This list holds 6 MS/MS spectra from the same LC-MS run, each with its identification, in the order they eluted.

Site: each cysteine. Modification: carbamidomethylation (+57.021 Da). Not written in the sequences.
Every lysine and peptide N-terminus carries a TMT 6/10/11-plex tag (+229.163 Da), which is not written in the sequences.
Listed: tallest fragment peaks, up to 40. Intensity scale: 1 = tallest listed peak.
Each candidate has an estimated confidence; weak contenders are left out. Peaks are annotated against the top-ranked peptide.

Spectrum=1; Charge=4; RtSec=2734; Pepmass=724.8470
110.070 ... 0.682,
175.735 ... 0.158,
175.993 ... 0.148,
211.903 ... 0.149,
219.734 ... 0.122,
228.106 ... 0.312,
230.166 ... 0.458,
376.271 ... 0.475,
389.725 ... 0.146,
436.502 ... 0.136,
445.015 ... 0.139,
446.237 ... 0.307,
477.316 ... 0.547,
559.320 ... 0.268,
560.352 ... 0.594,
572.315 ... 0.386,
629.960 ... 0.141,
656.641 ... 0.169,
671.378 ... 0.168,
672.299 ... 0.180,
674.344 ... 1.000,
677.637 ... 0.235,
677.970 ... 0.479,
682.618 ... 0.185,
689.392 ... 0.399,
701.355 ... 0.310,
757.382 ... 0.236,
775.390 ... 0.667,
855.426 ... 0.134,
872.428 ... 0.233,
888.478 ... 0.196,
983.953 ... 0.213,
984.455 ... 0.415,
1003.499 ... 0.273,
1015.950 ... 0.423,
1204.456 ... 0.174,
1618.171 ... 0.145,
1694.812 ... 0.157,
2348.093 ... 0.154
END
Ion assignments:
110.070	immonium H
230.166	cleaved tag
376.271	y1
446.237	b2
477.316	y2
559.320	b3
560.352	y3-CH4SO
674.344	b4
677.637	b15³⁺
677.970	b15³⁺+i
689.392	y4-CH4SO
757.382	b5-H2O
775.390	b5
888.478	b6
1003.499	b7
1015.950	b15²⁺
Candidate peptides:
- SELDTIDSQHRM(+15.99)QEDIEM(+15.99)TK (very likely)

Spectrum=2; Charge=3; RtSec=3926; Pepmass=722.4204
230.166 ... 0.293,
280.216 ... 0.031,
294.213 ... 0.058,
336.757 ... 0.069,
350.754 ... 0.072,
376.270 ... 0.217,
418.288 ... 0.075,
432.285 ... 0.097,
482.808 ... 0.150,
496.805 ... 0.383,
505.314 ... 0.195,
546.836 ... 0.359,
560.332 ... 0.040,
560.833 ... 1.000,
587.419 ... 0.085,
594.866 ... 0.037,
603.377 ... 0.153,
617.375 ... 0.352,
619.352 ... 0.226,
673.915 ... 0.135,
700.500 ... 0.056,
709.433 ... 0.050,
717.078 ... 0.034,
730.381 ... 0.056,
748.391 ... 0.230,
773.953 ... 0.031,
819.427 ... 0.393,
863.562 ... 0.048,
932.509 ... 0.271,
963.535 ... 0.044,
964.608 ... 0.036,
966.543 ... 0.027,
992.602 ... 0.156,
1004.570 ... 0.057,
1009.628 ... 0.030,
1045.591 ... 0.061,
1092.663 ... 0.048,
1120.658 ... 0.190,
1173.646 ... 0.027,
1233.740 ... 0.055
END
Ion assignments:
230.166	cleaved tag
294.213	b1²⁺
350.754	b2²⁺
376.270	y1
432.285	b3²⁺
496.805	b4²⁺
505.314	y2
560.833	b5²⁺
587.419	b1
617.375	b6²⁺
619.352	y3
673.915	b7²⁺
700.500	b2
709.433	b8²⁺
730.381	y4-H2O
748.391	y4
773.953	b9²⁺
819.427	y5
863.562	b3
932.509	y6
964.608	a4
992.602	b4
1045.591	y7
1092.663	a5
1120.658	b5
1173.646	y8
1233.740	b6
Candidate peptides:
- KLYEQILAENEK (near certain)

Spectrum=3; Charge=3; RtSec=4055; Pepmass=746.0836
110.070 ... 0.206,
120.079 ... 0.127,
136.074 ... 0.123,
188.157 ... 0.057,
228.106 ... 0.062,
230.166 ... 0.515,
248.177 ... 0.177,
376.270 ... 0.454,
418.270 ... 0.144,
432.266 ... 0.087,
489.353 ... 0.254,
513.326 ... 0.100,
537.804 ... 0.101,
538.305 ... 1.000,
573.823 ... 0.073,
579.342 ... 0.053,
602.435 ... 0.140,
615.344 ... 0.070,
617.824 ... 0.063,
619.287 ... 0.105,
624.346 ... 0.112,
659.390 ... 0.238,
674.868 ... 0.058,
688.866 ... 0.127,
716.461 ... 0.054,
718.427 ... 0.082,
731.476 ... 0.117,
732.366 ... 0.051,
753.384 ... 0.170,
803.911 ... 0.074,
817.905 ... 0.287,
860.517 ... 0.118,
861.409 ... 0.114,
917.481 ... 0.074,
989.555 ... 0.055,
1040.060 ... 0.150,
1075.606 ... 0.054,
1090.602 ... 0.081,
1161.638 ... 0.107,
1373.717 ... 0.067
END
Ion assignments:
120.079	immonium F
230.166	cleaved tag
376.270	y1
432.266	b3²⁺
489.353	y2
538.305	b5²⁺
573.823	b6²⁺
602.435	y3
615.344	b7-H2O²⁺
624.346	b7²⁺
688.866	b8²⁺
716.461	b2
731.476	y4
753.384	b9²⁺
817.905	b10²⁺
860.517	y5
989.555	y6
1075.606	b5
1090.602	y7
1161.638	y8
1373.717	y10
Candidate peptides:
- EKFPDATEEELLK (near certain)

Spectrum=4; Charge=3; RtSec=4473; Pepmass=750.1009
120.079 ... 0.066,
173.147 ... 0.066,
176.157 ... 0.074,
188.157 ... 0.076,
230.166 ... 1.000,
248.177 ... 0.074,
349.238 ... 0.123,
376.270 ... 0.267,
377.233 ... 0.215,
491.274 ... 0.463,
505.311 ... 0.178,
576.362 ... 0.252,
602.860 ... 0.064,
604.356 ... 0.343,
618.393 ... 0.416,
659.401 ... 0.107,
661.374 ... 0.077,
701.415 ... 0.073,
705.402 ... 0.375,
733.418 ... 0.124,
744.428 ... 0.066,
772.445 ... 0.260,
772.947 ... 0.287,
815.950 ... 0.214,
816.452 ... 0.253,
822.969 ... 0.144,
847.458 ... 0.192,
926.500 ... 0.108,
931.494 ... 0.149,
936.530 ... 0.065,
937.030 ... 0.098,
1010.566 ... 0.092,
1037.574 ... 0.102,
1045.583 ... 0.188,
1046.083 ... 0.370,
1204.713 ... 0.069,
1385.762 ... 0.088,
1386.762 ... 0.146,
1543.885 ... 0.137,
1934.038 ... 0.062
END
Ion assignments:
120.079	immonium F
230.166	cleaved tag
349.238	a1
376.270	y1
377.233	b1
491.274	b2
505.311	y2
576.362	a3
602.860	y6²⁺
604.356	b3
618.393	y3
659.401	y7²⁺
701.415	b8²⁺
705.402	b4
733.418	y4
744.428	precursor-NH3³⁺
772.445	y9²⁺
772.947	y9²⁺+i
815.950	b10²⁺
816.452	b10²⁺+i
822.969	y10²⁺
847.458	y5
926.500	internal PEIKND
931.494	b6
936.530	y12²⁺
937.030	y12²⁺+i
1204.713	y6
1543.885	y9
Candidate peptides:
- FNITPEIKNDIEK (near certain)

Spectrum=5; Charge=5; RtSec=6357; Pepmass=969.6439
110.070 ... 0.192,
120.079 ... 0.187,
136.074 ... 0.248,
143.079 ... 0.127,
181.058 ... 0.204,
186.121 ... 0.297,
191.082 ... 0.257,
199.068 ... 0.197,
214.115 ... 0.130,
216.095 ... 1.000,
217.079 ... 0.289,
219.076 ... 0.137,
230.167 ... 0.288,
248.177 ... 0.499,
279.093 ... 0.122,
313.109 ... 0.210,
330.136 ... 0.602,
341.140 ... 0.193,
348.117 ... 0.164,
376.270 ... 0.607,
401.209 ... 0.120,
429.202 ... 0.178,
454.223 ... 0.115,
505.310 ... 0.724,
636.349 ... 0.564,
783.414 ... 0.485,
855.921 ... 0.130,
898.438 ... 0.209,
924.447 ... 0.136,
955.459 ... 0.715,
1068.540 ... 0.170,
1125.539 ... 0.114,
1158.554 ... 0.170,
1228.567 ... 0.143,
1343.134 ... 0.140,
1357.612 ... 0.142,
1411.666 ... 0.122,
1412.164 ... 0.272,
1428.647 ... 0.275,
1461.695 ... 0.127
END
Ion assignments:
110.070	immonium H
120.079	immonium F
136.074	immonium Y
186.121	internal NV-CO
191.082	internal SM-CO
199.068	internal ES-H2O
214.115	internal NV
216.095	internal SQ
217.079	internal ES
219.076	internal SM
230.167	cleaved tag
279.093	internal YD
341.140	internal PEN
348.117	internal SME
376.270	y1
429.202	internal QNVS
454.223	internal PENI
505.310	y2
636.349	y3
783.414	y4
898.438	y5
955.459	y6
1068.540	y7
1228.567	y8
1357.612	y9
1428.647	y10
Candidate peptides:
- SQNVSMESEVYDTPENIVHGSGSQLFDHVAECLGDFMEK (very likely)

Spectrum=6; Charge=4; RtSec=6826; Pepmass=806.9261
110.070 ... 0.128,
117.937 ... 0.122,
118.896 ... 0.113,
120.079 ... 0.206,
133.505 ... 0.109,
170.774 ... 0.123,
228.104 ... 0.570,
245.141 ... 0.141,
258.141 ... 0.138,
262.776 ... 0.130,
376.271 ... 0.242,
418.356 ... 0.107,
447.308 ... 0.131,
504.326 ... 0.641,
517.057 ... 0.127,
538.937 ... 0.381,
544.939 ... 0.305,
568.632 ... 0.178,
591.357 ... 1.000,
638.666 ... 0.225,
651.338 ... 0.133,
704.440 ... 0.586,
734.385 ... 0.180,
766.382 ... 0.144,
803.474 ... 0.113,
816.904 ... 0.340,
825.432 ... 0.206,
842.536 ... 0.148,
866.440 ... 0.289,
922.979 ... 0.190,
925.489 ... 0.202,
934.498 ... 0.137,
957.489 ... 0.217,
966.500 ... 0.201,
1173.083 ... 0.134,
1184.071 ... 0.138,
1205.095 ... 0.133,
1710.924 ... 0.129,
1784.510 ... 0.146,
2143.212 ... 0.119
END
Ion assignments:
110.070	immonium H
120.079	immonium F
258.141	internal ISG
376.271	y1
447.308	y2
504.326	y3
544.939	b10³⁺
591.357	y4
651.338	b7²⁺
704.440	y5
766.382	b9²⁺
816.904	b10²⁺
866.440	b11²⁺
922.979	b12²⁺
957.489	b13-H2O²⁺
966.500	b13²⁺
Candidate peptides:
- M(+15.99)DHSKVETETVLSFVDDIISGAK (near certain)

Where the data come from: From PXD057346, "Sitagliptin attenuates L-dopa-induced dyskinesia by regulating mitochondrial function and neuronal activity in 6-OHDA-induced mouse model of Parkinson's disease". Organism of origin: Mus musculus. Sample conditions: run type: fraction series; material: striatum; mixed conditions: vehicle + L-dopa and sitagliptin + L-dopa; fraction: fraction 09. Protein digestion was performed with trypsin. Measured on Orbitrap Exploris 240 (HCD).